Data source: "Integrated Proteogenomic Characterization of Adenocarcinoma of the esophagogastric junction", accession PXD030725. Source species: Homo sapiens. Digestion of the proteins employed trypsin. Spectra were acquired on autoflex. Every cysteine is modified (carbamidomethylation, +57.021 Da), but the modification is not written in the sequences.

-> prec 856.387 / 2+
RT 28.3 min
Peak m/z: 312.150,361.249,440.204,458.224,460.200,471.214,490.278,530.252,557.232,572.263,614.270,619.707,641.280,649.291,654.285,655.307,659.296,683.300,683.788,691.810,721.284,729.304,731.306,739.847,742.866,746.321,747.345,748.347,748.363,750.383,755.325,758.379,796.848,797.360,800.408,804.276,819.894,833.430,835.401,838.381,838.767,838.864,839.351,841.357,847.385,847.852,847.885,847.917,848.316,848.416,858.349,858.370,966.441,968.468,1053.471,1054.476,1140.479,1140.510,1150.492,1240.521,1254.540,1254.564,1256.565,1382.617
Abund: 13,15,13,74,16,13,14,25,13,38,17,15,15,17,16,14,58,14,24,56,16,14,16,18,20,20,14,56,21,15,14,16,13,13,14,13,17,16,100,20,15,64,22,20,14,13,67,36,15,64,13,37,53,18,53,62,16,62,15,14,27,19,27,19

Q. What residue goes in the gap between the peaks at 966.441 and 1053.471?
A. Spacing 87.030 -> serine (S), residue mass 87.032.

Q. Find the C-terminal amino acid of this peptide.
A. K = lysine.

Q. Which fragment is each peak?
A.
m/z 312.150: b3-H2O
m/z 361.249: y3
m/z 440.204: b4-H2O
m/z 458.224: b4
m/z 471.214: internal-DLQN
m/z 490.278: y4
m/z 572.263: b5
m/z 641.280: b6-H2O
m/z 659.296: b6
m/z 683.300: y12-NH3^2
m/z 691.810: y12^2
m/z 729.304: b7-NH3
m/z 739.847: y13-NH3^2
m/z 746.321: b7
m/z 748.347: y13^2
m/z 748.363: y6
m/z 796.848: y14-H2O^2
m/z 797.360: y14-NH3^2
m/z 835.401: y7
m/z 847.385: precursor-H2O^2
m/z 847.885: precursor-NH3^2
m/z 966.441: y8
m/z 1053.471: y9
m/z 1054.476: y9 M+1
m/z 1140.510: y10
m/z 1254.540: y11
m/z 1382.617: y12

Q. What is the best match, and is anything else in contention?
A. {"TDLQNSSMSEEELTK": "secure"}

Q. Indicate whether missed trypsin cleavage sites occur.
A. Count: 0.

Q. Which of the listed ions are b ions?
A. b4, b5, b6 and b7.

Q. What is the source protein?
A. Peroxisomal biogenesis factor 19 (PEX19, P40855), residues 141 to 155.

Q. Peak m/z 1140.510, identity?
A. The signal at m/z 1140.510 is annotated y10: the last 10 residues (SSMSEEELTK), charge 1+.